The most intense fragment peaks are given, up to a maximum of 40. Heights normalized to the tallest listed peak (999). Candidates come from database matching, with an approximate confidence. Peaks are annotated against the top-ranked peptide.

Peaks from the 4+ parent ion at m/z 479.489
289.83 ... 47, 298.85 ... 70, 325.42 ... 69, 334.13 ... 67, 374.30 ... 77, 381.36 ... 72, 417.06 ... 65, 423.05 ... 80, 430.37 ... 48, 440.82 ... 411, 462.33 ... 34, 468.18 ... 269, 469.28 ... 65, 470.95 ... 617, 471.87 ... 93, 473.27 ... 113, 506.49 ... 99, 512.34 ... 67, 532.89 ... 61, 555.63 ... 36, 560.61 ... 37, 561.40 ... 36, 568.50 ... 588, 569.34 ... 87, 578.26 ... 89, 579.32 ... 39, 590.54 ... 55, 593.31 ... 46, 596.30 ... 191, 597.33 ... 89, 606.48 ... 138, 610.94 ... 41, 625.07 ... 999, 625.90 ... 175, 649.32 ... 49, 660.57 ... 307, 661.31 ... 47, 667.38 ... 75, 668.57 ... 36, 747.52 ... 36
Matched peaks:
y3 +YAK	381.36
y4 +S	468.18
y5 +Q	596.30
y6 +A	667.38
b9++	532.89
b10++ +A	568.50
b11++ +L	625.07
b12++ +A	660.57
b12+++	440.82
y5-H2O	578.26
y6-H2O	649.32
y4 M+1	469.28
y5 M+1	597.33
y6 M+1	668.57
Leading candidate: HFIEDGHEVALAQSYAK
Probability correct: 0.99
PTMs: none
Protein: Aspartate aminotransferase (CGI_10017668, K1R2Q9)
Residues: 226-242
Organism: Magallana gigas
Measured neutral mass: 1913.927 Da
Residues whose order the peaks leave open: H1-V9, Y15-K17

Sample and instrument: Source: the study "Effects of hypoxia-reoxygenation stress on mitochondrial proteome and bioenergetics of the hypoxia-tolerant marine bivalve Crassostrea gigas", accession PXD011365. Source species: Magallana gigas. Recorded for this sample: material: gill mitochondria; extract: phosphoprotein-enriched mitochondrial proteins. The protein sample was treated with trypsin for digestion. Fragment tolerance: 0.5 m/z.